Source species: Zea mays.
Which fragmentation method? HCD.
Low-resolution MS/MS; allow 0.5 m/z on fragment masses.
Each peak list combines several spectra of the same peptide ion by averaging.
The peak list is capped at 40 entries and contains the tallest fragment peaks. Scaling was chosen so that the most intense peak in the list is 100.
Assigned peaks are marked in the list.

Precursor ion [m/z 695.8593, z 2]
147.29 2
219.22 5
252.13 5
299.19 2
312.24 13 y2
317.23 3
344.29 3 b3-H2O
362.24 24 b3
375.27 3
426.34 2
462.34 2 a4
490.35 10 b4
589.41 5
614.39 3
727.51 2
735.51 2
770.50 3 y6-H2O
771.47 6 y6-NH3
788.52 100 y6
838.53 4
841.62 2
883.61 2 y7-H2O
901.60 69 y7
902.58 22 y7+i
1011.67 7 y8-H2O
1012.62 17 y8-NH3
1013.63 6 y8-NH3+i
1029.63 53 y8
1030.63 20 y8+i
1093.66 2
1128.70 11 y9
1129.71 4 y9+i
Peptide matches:
* DFVQIAEYLHR (secure, 99%)
Modified residues: none
Formula: C64H95N17O18
Theoretical neutral mass: 1389.7041 Da
Intensity explained: 90%